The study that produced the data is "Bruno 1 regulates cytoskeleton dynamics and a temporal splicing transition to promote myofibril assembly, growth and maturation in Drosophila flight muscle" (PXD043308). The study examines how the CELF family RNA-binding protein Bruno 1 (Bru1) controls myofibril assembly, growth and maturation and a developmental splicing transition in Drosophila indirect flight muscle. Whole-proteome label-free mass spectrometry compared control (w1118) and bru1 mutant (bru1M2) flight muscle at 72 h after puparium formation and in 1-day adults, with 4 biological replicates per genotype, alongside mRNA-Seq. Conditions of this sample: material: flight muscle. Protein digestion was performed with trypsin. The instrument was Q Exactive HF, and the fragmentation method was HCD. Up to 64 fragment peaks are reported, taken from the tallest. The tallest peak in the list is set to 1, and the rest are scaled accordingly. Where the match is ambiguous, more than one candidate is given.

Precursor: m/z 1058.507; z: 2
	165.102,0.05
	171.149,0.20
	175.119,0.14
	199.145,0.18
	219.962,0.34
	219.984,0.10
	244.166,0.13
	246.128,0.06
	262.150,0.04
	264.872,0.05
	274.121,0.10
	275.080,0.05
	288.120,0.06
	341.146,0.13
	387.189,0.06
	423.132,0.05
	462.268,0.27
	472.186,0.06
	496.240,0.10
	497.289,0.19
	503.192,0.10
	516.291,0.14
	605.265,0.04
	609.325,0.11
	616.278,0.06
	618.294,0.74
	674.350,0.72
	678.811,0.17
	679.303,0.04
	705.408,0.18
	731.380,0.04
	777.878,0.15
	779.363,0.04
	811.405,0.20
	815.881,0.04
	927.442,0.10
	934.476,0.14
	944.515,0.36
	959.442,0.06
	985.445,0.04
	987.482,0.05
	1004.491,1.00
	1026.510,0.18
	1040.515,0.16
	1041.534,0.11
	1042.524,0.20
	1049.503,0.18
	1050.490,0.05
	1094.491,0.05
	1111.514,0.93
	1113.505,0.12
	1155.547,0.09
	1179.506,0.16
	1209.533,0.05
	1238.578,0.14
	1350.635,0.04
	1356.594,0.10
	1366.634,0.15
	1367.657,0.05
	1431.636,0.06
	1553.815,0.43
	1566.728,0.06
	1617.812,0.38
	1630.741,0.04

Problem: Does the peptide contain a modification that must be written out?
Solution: Yes. Reportable: oxidation on M9.

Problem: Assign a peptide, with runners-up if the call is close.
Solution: VVSEASIQM(+15.99)DTQHPDSISR, 99%

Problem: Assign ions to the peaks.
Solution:
mz,ion
175.119,y1 +R
262.150,y2 +S
462.268,y4 +SI
674.350,y6 +PD
811.405,y7 +H
1040.515,y9 +TQ
1155.547,y10 +D
1630.741,y14
815.881,y14²⁺
959.442,y17²⁺ +SEA
199.145,b2 +VV
1238.578,y11-CH4SO
1366.634,y12-CH4SO
927.442,y17-CH4SO²⁺
171.149,a2
1026.510,prec-CH4SO²⁺
1049.503,prec-H2O²⁺
288.120,int. SEA
387.189,int. VSEA